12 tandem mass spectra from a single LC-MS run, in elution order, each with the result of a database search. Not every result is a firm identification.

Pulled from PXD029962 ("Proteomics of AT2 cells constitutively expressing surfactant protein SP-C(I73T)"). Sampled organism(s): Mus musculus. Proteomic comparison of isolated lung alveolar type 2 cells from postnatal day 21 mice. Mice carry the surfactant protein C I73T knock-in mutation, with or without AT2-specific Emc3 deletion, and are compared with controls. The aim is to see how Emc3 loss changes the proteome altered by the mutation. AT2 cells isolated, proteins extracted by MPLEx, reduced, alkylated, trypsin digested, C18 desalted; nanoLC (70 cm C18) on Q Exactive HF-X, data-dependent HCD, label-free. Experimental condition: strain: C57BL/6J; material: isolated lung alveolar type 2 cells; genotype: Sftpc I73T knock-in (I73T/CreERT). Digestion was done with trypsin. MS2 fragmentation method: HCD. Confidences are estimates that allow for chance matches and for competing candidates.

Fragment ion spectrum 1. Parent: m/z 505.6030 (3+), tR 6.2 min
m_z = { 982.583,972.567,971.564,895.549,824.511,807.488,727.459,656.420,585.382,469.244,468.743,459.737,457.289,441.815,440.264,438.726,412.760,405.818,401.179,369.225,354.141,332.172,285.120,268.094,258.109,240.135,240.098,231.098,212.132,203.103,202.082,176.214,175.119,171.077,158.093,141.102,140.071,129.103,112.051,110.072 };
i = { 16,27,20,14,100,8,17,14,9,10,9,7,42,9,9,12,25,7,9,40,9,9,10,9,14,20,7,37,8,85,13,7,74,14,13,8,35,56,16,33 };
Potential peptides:
1. TENSTSAPAAKPK(+57.02)R 75%
2. something else 25%
Precursor neutral mass: 1513.787 Da
Fragment matches: {"175.119": "y(1)", "457.289": "y(3)", "585.382": "y(4)", "656.420": "y(5)", "727.459": "y(6)", "824.511": "y(7)", "412.760": "y(7) 2+", "895.549": "y(8)", "982.583": "y(9)", "231.098": "b(2)", "158.093": "y(1)-NH3", "440.264": "y(3)-NH3", "807.488": "y(7)-NH3", "203.103": "a(2)", "202.082": "internal NS", "240.135": "internal APA"}

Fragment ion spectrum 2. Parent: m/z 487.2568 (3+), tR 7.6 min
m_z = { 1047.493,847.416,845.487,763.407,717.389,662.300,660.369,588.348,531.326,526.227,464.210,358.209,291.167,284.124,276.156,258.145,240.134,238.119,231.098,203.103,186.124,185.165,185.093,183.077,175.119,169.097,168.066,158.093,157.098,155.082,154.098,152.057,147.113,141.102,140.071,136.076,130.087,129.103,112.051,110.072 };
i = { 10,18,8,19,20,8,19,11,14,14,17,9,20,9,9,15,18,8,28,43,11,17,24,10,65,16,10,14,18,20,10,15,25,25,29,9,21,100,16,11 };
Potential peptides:
1. QATENAKEEVK(+57.02)R 20%
2. QATENAK(+57.02)EEVKR 15%
3. something else 65%
The peaks do not settle the modification site.
Precursor neutral mass: 1458.749 Da
Fragment matches, assuming the first: {"175.119": "y(1)", "588.348": "y(4)", "717.389": "y(5)", "845.487": "y(6)", "158.093": "y(1)-NH3", "183.077": "b(2)-NH3", "284.124": "b(3)-NH3", "526.227": "b(5)-H2O"}

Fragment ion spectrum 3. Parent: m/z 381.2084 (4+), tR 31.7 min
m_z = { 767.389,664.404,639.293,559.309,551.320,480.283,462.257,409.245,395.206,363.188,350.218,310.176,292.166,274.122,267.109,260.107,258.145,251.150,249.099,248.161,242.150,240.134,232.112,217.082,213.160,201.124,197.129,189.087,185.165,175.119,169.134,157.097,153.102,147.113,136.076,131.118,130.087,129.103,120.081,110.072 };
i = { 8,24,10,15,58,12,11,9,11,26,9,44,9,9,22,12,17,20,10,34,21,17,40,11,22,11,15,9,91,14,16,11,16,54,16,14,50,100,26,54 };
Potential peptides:
1. LC(+57.02)VLHEKT(-18.01)PVSEK 25%
2. LC(+57.02)VLHE(-18.01)KTPVSEK 10%
3. something else 65%
The peaks do not settle the modification site.
Precursor neutral mass: 1520.804 Da
Fragment matches, assuming the first: {"147.113": "y(1)", "363.188": "y(3)", "462.257": "y(4)", "559.309": "y(5)", "274.122": "b(2)", "129.103": "y(1)-H2O", "130.087": "y(1)-NH3", "258.145": "y(2)-H2O", "350.218": "internal VLH", "395.206": "internal HEK", "110.072": "imm. H"}

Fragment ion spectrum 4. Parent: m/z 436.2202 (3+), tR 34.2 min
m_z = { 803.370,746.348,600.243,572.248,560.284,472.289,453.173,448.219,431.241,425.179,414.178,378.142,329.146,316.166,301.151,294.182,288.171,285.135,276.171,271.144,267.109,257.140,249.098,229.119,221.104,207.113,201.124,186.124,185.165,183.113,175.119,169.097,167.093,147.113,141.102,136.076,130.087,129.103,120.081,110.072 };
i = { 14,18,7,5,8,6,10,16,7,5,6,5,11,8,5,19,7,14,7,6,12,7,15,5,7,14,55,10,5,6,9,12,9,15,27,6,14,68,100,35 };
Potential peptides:
1. (+57.02)-FKDLGEEHFK 40%
2. FK(+57.02)DLGEEHFK 35%
3. something else 25%
The peaks do not settle the modification site.
Precursor neutral mass: 1305.639 Da
Fragment matches, assuming the first: {"147.113": "y(1)", "294.182": "y(2)", "431.241": "y(3)", "560.284": "y(4)", "746.348": "y(6)", "448.219": "b(3)", "129.103": "y(1)-H2O", "130.087": "y(1)-NH3", "276.171": "y(2)-H2O", "316.166": "b(2)-NH3", "301.151": "b(5)-NH3 2+", "201.124": "internal DL-CO", "229.119": "internal DL", "249.098": "internal EH-H2O", "257.140": "internal HF-CO", "267.109": "internal EH", "285.135": "internal HF", "414.178": "internal EHF", "453.173": "internal GEEH", "110.072": "imm. H", "120.081": "imm. F"}

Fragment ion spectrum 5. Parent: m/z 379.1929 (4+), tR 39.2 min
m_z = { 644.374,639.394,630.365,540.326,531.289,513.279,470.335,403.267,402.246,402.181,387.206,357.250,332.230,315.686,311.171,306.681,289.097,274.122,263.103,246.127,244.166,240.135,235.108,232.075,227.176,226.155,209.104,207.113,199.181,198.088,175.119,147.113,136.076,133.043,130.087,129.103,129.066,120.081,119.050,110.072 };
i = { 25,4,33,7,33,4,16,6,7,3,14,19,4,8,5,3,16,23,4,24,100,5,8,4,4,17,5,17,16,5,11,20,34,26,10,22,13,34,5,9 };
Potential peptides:
1. FDNTYSFVHAK(+57.02)K 75%
2. something else 25%
Precursor neutral mass: 1512.742 Da
Fragment matches: {"147.113": "y(1)", "332.230": "y(2)", "403.267": "y(3)", "540.326": "y(4)", "639.394": "y(5)", "263.103": "b(2)", "129.103": "y(1)-H2O", "130.087": "y(1)-NH3", "235.108": "a(2)", "110.072": "imm. H", "120.081": "imm. F", "136.076": "imm. Y"}

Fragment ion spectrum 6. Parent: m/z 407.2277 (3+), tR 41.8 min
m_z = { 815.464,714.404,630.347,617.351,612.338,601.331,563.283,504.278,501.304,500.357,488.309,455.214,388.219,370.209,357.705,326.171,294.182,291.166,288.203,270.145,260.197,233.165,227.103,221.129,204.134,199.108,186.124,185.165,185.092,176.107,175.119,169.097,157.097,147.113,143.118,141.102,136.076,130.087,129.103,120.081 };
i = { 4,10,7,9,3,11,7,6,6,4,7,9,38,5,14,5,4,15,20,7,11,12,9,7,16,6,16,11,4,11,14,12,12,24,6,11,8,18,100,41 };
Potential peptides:
1. GVFTK(+57.02)ELPSGK 75%
2. something else 25%
Precursor neutral mass: 1218.661 Da
Fragment matches: {"147.113": "y(1)", "204.134": "y(2)", "291.166": "y(3)", "388.219": "y(4)", "501.304": "y(5)", "630.347": "y(6)", "815.464": "y(7)", "157.097": "b(2)", "130.087": "y(1)-NH3", "186.124": "y(2)-H2O", "370.209": "y(4)-H2O", "612.338": "y(6)-H2O", "129.103": "a(2)", "185.092": "internal PS", "563.283": "internal FTK(+57.02)E", "120.081": "imm. F"}

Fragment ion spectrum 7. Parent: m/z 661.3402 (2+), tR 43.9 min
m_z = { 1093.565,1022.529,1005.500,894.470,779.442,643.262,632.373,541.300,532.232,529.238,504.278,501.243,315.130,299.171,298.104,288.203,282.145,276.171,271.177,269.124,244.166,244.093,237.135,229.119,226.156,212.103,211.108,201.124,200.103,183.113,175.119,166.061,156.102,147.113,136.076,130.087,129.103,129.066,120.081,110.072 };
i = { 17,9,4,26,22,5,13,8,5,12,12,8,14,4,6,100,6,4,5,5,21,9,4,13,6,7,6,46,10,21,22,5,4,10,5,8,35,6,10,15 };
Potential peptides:
1. EIGQDFKTDLR 75%
2. something else 25%
Precursor neutral mass: 1320.666 Da
Fragment matches: {"175.119": "y(1)", "288.203": "y(2)", "504.278": "y(4)", "632.373": "y(5)", "779.442": "y(6)", "894.470": "y(7)", "1022.529": "y(8)", "271.177": "y(2)-NH3", "1005.500": "y(8)-NH3", "282.145": "b(3)-H2O", "201.124": "internal DL-CO", "229.119": "internal DL", "244.093": "internal QD", "276.171": "internal FK", "299.171": "internal IGQ", "120.081": "imm. F"}

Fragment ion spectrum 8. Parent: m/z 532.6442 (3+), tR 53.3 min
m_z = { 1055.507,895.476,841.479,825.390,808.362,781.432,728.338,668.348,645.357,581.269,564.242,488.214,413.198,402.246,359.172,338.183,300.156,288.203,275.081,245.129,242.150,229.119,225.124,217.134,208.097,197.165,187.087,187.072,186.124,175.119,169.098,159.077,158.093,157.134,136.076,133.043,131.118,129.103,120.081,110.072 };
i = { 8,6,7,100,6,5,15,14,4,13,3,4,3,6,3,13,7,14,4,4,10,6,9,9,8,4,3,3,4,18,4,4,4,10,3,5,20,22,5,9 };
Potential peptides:
1. (+57.02)-ALGEKAKPVLEDLR 25%
2. ALGEKAK(+57.02)PVLEDLR 5%
3. ALGEK(+57.02)AKPVLEDLR 5%
4. something else 65%
The peaks do not settle the modification site.
Precursor neutral mass: 1594.911 Da
Fragment matches, assuming the first: {"175.119": "y(1)", "288.203": "y(2)", "645.357": "y(5)", "841.479": "y(7)", "242.150": "b(2)", "158.093": "y(1)-NH3"}

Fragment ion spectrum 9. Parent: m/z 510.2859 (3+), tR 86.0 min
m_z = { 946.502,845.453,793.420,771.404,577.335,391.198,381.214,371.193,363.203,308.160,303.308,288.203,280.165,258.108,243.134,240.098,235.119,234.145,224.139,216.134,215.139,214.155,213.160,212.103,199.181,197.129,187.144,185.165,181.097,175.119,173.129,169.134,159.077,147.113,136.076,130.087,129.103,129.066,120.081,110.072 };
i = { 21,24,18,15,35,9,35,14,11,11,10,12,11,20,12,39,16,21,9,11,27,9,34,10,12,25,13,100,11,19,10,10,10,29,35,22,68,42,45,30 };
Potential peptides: none found
Precursor neutral mass: 1527.836 Da

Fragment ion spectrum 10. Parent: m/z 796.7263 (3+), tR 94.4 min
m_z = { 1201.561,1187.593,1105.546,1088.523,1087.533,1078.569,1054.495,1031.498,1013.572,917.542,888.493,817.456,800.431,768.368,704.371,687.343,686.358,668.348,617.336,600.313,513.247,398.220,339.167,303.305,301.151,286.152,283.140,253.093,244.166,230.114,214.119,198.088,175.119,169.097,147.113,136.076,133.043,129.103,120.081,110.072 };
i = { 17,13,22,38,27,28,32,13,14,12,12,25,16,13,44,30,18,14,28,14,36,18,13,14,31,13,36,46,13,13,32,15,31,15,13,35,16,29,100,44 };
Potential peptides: not identified
Precursor neutral mass: 2387.157 Da

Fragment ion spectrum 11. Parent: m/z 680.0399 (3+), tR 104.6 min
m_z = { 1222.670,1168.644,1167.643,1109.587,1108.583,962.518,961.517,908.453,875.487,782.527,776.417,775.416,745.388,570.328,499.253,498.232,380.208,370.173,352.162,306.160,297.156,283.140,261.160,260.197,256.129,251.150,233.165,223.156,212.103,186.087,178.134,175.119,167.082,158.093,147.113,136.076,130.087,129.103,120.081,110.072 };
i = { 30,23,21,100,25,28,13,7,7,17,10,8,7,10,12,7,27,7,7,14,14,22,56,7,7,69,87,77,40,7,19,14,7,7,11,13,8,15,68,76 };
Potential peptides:
1. FLIPNASQPESK(+57.02)VFYLK 35%
2. something else 65%
Precursor neutral mass: 2037.098 Da
Fragment matches: {"147.113": "y(1)", "260.197": "y(2)", "570.328": "y(4)", "1167.643": "y(9)", "261.160": "b(2)", "129.103": "y(1)-H2O", "130.087": "y(1)-NH3", "233.165": "a(2)", "283.140": "internal PNA", "370.173": "internal PNAS", "498.232": "internal PNASQ", "499.253": "internal PESK(+57.02)", "745.388": "internal PESK(+57.02)VF", "120.081": "imm. F", "136.076": "imm. Y", "1168.644": "y(9) 13C"}

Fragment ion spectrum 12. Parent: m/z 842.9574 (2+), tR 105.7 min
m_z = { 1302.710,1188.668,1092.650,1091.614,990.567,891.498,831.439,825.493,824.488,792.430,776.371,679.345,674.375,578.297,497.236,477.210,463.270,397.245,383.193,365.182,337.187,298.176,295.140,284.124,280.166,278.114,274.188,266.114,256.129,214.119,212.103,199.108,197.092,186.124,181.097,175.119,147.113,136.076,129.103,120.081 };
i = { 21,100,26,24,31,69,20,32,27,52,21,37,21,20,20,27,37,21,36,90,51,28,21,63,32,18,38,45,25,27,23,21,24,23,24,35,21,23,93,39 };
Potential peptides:
1. VN(-17.03)SVNPTVVLTDMGKK 60%
2. something else 40%
Precursor neutral mass: 1683.900 Da
Fragment matches: {"147.113": "y(1)", "463.270": "y(4)", "578.297": "y(5)", "679.345": "y(6)", "792.430": "y(7)", "891.498": "y(8)", "990.567": "y(9)", "1091.614": "y(10)", "1188.668": "y(11)", "1302.710": "y(12)", "197.092": "b(2)", "284.124": "b(3)", "383.193": "b(4)", "497.236": "b(5)", "129.103": "y(1)-H2O", "266.114": "b(3)-H2O", "365.182": "b(4)-H2O", "256.129": "a(3)", "181.097": "internal PT-H2O", "186.124": "internal GK", "199.108": "internal PT", "212.103": "internal NP", "214.119": "internal VN", "280.166": "internal PTV-H2O", "298.176": "internal PTV", "397.245": "internal PTVV"}